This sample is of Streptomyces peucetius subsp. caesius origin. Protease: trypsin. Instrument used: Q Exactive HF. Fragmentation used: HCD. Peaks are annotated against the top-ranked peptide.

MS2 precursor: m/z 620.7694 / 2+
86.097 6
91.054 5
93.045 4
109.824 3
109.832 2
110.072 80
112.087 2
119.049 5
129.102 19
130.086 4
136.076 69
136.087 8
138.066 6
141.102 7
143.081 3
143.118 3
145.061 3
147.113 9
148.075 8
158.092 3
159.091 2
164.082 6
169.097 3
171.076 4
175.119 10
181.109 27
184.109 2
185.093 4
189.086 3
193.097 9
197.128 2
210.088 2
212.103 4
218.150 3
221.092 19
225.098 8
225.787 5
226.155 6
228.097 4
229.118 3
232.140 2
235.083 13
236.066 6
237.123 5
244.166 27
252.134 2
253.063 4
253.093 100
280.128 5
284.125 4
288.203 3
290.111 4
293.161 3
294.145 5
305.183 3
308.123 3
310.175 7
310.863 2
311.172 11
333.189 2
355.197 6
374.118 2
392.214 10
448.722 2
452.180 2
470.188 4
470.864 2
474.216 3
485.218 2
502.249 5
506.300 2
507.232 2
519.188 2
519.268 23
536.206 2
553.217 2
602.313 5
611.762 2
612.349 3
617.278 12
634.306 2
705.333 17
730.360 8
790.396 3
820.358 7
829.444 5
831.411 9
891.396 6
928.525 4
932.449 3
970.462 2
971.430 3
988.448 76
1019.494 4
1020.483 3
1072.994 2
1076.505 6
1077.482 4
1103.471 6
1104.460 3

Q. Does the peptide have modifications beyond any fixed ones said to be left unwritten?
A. The answer is no.

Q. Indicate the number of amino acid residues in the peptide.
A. A total of 11 residues.

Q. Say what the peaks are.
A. 175.119: y1, 232.140: y2, 333.189: y3, 519.268: y4, 705.333: y6, 820.358: y7, 891.396: y8, 988.448: y9, 1103.471: y10, 253.093: b2, 536.206: b5, 158.092: y1-NH3, 971.430: y9-NH3, 235.083: b2-H2O, 225.098: a2, 611.762: p-H2O++, 141.102: internal PA-CO, 169.097: internal PA, 284.125: internal DPA, 470.188: internal PADAD, 110.072: Imm-H, 112.087: Imm-R-NH3, 159.091: Imm-W

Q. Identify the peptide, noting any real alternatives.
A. HDPADADWTGR
Probability correct: 99%
Probable second peptide in the scan: YGSTTIDEEPK, 2+, precursor 620.29. Ions: 147.113: y1, 221.092: b2, 244.166: y2, 308.123: b3, 502.249: y4, 617.278: y5, 730.360: y6, 831.411: y7, 1019.494: y9, 1076.505: y10